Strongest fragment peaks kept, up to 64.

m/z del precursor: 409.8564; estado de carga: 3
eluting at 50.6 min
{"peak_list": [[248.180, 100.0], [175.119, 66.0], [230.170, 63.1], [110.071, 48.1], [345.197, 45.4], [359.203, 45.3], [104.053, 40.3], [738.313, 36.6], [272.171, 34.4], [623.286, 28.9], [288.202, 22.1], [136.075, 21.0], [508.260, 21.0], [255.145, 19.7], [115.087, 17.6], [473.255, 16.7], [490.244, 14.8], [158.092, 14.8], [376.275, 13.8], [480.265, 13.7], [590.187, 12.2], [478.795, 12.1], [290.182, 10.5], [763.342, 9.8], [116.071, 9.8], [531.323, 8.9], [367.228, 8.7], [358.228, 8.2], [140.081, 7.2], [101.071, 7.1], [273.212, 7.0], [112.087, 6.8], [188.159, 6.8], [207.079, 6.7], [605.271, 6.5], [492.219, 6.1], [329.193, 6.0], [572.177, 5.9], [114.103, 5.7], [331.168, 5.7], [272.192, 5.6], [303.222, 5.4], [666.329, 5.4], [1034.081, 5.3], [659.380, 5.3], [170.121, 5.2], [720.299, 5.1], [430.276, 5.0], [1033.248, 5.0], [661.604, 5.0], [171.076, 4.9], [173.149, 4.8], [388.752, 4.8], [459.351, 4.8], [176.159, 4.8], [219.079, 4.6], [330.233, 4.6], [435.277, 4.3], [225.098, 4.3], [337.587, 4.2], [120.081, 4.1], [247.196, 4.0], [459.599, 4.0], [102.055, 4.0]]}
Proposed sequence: (+229.16)-DYDDMSPR
Certainty: 99%
Modifications: a TMT 6/10/11-plex tag on the N-terminus; Formula: C48[13C]4H79N12[15N]O19S; Theoretical neutral mass: 1226.5440 Da; Mass error: +2.7 ppm; Backbone bonds with an ion: 7 of 7; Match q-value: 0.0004; Organism: Mus musculus; Observed mass: 1226.547 Da; Order taken from the database: none
Explained peaks: 175.119 [y1]; 230.170 [whole tag]; 345.197 [b1]; 359.203 [y3]; 104.053 [imm. M]; 738.313 [b4]; 272.171 [y2]; 623.286 [b3]; 136.075 [imm. Y]; 508.260 [b2]; 255.145 [y2-NH3]; 490.244 [y4]; 158.092 [y1-NH3]; 480.265 [a2]; 112.087 [imm. R-NH3]; 605.271 [y5]; 720.299 [y6]; 219.079 [int MS]

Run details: Organism(s): Mus musculus. Conditions of this sample: material: primary lung fibroblasts; tmt channels: control, hypoosmotic, hyperosmotic, low temperature, high temperature (duplicates) mixed in one run. The sample was digested using trypsin. The measurements used Q Exactive as the mass spectrometer and HCD for fragmentation.